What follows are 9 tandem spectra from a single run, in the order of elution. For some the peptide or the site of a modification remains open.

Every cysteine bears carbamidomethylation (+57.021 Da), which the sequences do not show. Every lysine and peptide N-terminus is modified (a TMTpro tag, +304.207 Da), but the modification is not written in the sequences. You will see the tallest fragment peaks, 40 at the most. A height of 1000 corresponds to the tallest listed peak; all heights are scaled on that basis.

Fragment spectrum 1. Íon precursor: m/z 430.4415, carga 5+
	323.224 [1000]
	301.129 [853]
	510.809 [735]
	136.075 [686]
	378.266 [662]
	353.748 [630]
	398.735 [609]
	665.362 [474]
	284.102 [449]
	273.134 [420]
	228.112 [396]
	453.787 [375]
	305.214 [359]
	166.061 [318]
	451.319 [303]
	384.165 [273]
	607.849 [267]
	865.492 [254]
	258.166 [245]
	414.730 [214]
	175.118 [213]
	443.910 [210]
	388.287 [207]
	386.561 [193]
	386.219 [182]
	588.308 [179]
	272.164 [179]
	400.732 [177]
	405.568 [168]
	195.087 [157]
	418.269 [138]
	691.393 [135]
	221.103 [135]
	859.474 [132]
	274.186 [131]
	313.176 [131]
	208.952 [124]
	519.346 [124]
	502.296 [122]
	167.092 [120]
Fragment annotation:
451.319: y1 +K
353.748: y3^2+ +VR
418.269: y4^2+ +E
453.787: y5^2+ +A
510.809: y6^2+ +N
386.561: y7^3+ +H
607.849: y8^2+ +G
405.568: y8^3+
665.362: y9^2+ +N[+0.9840]
443.910: y9^3+
502.296: y6-NH3^2+
136.075: immonium Y
305.214: whole tag
Peptide candidates: {"YHTIN[+0.9840]GHNAEVRK": "98%"}
Mods: deamidation on N5 | Formula: C82[13C]14H152N24[15N]4O27 | Observed mass: 2147.171 Da

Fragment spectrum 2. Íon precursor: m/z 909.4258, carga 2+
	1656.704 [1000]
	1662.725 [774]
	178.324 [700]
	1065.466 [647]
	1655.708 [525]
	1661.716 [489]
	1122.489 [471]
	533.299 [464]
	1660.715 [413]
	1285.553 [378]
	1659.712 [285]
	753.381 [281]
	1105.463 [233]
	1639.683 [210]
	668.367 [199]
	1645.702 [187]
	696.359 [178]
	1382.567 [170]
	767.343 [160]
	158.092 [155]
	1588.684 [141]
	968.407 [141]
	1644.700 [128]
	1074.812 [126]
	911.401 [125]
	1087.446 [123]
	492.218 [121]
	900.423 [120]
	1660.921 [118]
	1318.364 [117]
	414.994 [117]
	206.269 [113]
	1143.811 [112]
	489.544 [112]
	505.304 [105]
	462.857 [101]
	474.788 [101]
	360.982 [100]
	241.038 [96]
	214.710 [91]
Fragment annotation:
767.343: y9
911.401: y11 +GS
968.407: y12 +G
1065.466: y13 +P
1122.489: y14 +G
1285.553: y15 +Y
533.299: b3 +GGN
696.359: b4 +Y
753.381: b5 +G
158.092: y1-NH3
492.218: y5-NH3
1105.463: y14-NH3
1382.567: y16-NH3
505.304: a3
668.367: a4
900.423: precursor-H2O^2+
Peptide candidates: {"GGNYGPGGSGGSGGYGGR": "90%"}
Mods: only the fixed ones | Formula: C69[13C]7H113N23[15N]2O27 | Observed mass: 1816.837 Da

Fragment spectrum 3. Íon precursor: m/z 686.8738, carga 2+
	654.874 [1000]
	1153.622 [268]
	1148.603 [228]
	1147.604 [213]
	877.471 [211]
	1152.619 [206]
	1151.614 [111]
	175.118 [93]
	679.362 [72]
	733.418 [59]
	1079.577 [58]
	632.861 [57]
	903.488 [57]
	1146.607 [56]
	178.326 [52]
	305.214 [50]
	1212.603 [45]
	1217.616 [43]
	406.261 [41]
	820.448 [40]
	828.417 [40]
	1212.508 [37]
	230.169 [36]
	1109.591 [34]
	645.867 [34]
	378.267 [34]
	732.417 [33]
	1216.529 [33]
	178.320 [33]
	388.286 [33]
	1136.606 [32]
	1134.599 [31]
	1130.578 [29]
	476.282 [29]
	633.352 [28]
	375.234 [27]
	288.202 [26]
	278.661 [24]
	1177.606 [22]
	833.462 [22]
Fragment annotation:
175.118: y1 +R
288.202: y2 +L
375.234: y3 +S
476.282: y4 +T
733.418: y7 +GVT
820.448: y8 +S
406.261: b1 +T
903.488: y9-CH4SO
633.352: b4-CH4SO
732.417: b5-CH4SO
833.462: b6-CH4SO
378.267: a1
654.874: precursor-CH4SO^2+
305.214: whole tag
Peptide candidates: {"TM[+15.9949]SGVTTSLR": "90%"}
Mods: oxidation on M2 | Formula: C50[13C]7H102N14[15N]2O20S | Observed mass: 1371.733 Da

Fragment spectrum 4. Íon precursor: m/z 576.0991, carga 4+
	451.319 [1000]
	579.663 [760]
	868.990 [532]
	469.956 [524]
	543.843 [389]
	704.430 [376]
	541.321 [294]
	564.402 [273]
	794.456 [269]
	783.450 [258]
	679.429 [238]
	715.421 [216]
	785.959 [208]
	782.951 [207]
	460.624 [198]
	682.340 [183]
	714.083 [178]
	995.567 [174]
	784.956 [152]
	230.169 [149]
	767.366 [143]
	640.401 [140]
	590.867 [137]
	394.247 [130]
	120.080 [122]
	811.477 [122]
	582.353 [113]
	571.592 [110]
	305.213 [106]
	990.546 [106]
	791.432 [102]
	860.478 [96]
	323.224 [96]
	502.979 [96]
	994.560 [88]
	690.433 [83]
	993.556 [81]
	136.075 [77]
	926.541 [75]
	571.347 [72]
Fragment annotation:
451.319: y1 +K
564.402: y2 +I
679.429: y3 +D
794.456: y4 +D
590.867: b5^2+
394.247: b5^3+
640.401: b6^2+ +V
704.430: b7^2+ +Q
469.956: b7^3+
502.979: b8^3+ +V
811.477: b9^2+ +D
541.321: b9^3+
868.990: b10^2+ +D
579.663: b10^3+
582.353: b5-NH3^2+
860.478: b10-NH3^2+
571.347: precursor-H2O^4+
571.592: precursor-NH3^4+
305.213: whole tag
Peptide candidates: {"RKGTEVQVDDIK via the M+1 peak": "99%"}
Mods: only the fixed ones | Formula: C82[13C]21H177N21[15N]6O30 | Observed mass: 2300.367 Da (M+1 peak)

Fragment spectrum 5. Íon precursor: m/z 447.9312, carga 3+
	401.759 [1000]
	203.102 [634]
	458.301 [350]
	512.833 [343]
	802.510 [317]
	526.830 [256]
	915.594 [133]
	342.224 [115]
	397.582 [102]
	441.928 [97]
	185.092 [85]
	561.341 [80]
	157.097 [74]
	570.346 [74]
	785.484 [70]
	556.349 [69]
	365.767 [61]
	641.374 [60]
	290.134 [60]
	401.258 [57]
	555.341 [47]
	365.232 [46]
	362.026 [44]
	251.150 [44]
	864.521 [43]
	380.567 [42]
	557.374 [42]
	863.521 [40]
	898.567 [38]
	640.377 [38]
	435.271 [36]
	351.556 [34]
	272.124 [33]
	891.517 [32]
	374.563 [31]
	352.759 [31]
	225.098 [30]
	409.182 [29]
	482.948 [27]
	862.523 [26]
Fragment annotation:
203.102: y2 +PS
290.134: y3 +S
802.510: b4
401.759: b4^2+
915.594: b5 +L
458.301: b5^2+
526.830: b6^2+ +H
570.346: b7^2+ +S
185.092: y2-H2O
272.124: y3-H2O
409.182: y4-H2O
557.374: b2-NH3
785.484: b4-NH3
898.567: b5-NH3
561.341: b7-H2O^2+
441.928: precursor-H2O^3+
225.098: int HS
251.150: int LH
Peptide candidates: {"RLIDLHSPS": "98%"}
Mods: only the fixed ones | Formula: C53[13C]7H101N15[15N]2O17 | Observed mass: 1340.772 Da

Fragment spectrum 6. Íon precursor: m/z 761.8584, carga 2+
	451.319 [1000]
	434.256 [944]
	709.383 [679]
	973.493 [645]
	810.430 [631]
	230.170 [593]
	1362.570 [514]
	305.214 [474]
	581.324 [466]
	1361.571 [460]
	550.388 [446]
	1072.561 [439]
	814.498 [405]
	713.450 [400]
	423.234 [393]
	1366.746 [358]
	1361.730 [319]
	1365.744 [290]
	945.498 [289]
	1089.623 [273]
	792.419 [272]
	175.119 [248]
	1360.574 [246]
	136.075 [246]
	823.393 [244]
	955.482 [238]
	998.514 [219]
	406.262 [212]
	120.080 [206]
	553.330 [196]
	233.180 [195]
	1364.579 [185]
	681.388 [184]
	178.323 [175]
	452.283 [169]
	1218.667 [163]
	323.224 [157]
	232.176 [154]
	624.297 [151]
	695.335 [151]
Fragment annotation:
175.119: y1 +R
423.234: y3 +FT
452.283: b1 +F
120.080: immonium F
305.214: whole tag
Peptide candidates: {"FMCQGGDFTR": "50%", "something unlisted": "50%"}
Observed mass: 1521.702 Da

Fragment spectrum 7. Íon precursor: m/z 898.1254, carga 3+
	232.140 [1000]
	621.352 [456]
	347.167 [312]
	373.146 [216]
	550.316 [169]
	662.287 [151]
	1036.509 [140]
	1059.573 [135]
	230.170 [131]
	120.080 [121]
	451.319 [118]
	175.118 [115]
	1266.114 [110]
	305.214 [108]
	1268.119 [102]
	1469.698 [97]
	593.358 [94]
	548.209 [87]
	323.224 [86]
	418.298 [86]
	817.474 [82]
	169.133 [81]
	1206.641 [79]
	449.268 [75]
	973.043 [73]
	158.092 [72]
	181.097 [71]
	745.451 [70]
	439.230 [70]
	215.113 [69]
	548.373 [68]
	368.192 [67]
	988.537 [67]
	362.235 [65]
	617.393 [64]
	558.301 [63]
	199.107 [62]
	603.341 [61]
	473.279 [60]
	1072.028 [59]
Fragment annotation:
175.118: y1 +R
232.140: y2 +G
347.167: y3 +D
662.287: y5 +PW[+31.9898]
1036.509: y19^2+
1072.028: y20^2+ +A
362.235: b1 +G
449.268: b2 +S
550.316: b3 +T
621.352: b4 +A
817.474: b6 +PV
988.537: b9 +GGG
1059.573: b10 +A
1206.641: b11 +F
158.092: y1-NH3
215.113: y2-NH3
548.209: y4-NH3
1469.698: y12-NH3
603.341: b4-H2O
593.358: a4
181.097: int PT-H2O
199.107: int PT
368.192: int PVGGG
439.230: int PVGGGA
120.080: immonium F
305.214: whole tag
Peptide candidates: {"GSTAPVGGGAFPTIVEREPW[+31.9898]DGR": "90%"}
Mods: dioxidation on W20 | Formula: C112[13C]7H183N31[15N]2O38 | Observed mass: 2691.354 Da

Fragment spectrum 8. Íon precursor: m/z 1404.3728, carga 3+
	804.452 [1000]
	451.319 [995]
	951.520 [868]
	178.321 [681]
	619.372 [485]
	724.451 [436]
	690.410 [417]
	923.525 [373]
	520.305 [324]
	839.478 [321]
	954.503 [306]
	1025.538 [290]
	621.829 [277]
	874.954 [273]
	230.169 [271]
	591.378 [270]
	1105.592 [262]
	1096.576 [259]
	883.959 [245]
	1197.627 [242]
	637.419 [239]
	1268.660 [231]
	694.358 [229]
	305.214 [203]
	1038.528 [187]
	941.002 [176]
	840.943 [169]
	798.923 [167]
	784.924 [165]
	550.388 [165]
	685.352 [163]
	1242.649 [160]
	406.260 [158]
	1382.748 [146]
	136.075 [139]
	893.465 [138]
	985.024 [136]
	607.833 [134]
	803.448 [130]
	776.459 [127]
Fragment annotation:
451.319: y1 +K
550.388: y2 +V
637.419: y3 +S
724.451: y4 +S
839.478: y5 +D
954.503: y6 +D
1025.538: y7 +A
1096.576: y8 +A
1197.627: y9 +T
1268.660: y10 +A
406.260: b1 +T
520.305: b2 +N
619.372: b3 +V
690.410: b4 +A
804.452: b5 +N
951.520: b6 +F
1105.592: b8 +PG
1242.649: b9 +H
621.829: b9^2+
798.923: b13^2+
985.024: b17^2+
840.943: b14-NH3^2+
883.959: b15-H2O^2+
591.378: a3
776.459: a5
923.525: a6
136.075: immonium Y
305.214: whole tag
Peptide candidates: {"TNVANFPGHSGPITSIAFSEN[+0.9840]GYYLATAADDSSVK": "70%", "TNVANFPGHSGPITSIAFSENGYYLATAADDSSVK via the M+1 peak": "20%"}
Deamidation and a 13C precursor both add about 1 Da.
Observed mass: 4210.097 Da

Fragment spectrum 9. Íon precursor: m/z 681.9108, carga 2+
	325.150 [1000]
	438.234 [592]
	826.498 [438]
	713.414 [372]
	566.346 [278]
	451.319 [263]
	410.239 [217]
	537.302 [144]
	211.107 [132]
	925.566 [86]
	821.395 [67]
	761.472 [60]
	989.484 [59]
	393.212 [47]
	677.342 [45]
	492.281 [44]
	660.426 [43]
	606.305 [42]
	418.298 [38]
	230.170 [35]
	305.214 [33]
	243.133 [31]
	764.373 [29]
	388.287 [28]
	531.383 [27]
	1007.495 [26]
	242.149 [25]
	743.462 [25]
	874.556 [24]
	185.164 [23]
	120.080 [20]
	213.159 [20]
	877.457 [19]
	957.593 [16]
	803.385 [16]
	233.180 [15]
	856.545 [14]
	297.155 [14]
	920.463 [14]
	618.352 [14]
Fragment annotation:
418.298: b1 +I
531.383: b2 +I
660.426: b3 +E
761.472: b4 +T
874.556: b5 +L
242.149: y2-H2O
243.133: y2-NH3
743.462: b4-H2O
856.545: b5-H2O
957.593: b6-H2O
305.214: whole tag
Peptide candidates: {"IIETLTQQL": "80%", "something unlisted": "20%"}
Observed mass: 1361.807 Da

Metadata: The sample material stems from Homo sapiens. The sample: strain: SK-N-BE(2)C; material: cells; medium: DMEM with 10% fetal bovine serum; mixed conditions: Regorafenib vs DMSO vehicle, DHODH shRNA knockdown vs LacZ control; fraction: fraction 7. Digestion of the proteins employed trypsin. Instrument: Orbitrap Fusion Lumos, HCD.